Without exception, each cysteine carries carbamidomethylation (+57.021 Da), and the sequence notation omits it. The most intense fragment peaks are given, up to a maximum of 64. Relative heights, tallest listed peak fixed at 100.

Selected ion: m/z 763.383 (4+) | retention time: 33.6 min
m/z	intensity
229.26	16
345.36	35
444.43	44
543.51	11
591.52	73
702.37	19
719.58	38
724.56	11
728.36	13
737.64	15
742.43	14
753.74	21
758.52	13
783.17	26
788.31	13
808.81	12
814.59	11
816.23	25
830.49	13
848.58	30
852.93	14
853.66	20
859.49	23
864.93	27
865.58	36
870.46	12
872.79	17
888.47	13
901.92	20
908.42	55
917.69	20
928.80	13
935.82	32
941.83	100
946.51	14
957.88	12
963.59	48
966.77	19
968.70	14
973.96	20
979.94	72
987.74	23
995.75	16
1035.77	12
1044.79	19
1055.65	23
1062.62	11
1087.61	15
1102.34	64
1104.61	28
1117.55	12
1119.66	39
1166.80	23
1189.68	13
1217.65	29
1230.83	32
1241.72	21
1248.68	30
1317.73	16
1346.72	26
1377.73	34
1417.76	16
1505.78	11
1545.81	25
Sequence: LDTEFVGRDALEAQKEEGVDEQFVGIR
Confidence in the match: 99%
Lower-ranked matches: n/a
Modified residues: none | Molecular formula: C132H208N36O47 | Theoretical neutral mass: 3049.4993 Da | Matched intensity: 67% | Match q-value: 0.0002 | Stretches of unproven order: T3-E4, F5-A10, G25-R27
Explained peaks:
229.26	16	b2+
345.36	35	y3+
444.43	44	y4+
543.51	11	?
591.52	73	y5+
702.37	19	y6-NH3+
719.58	38	y6+
724.56	11	?
728.36	13	?
737.64	15	?
742.43	14	?
753.74	21	y13++
758.52	13	?
783.17	26	?
788.31	13	?
808.81	12	?
814.59	11	?
816.23	25	?
830.49	13	y7-H2O+
848.58	30	y7+
852.93	14	y15++
853.66	20	?
859.49	23	?
864.93	27	y23+++
865.58	36	?
870.46	12	?
872.79	17	?
888.47	13	?
901.92	20	b16++ or y24-H2O+++
908.42	55	?
917.69	20	y16++
928.80	13	?
935.82	32	?
941.83	100	y25+++
946.51	14	y8-NH3+
957.88	12	?
963.59	48	y8+
966.77	19	b17++
968.70	14	?
973.96	20	y17++ or y26-H2O+++
979.94	72	y26+++
987.74	23	?
995.75	16	?
1035.77	12	b19-H2O++
1044.79	19	b19++
1055.65	23	?
1062.62	11	y9+
1087.61	15	b10-NH3+
1102.34	64	b20++
1104.61	28	b10+
1117.55	12	?
1119.66	39	y10+
1166.80	23	b21++
1189.68	13	a11+
1217.65	29	b11+
1230.83	32	b22++
1241.72	21	?
1248.68	30	y11+
1317.73	16	?
1346.72	26	b12+
1377.73	34	y12+
1417.76	16	b13+
1505.78	11	y13+
1545.81	25	b14+

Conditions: Sample conditions: run type: fraction series; organism: Candidatus Nanohaloarchaeum antarcticus with Halorubrum lacusprofundi (enrichment co-culture); material: cells (whole cell protein extract); extract: SDS-PAGE gel slice, in-gel trypsin digest; fraction: gel slice 52-95 kDa. The protease here was trypsin. What were the spectra measured on? Orbitrap Fusion Lumos. Expect fragment mass errors of up to 0.5 m/z.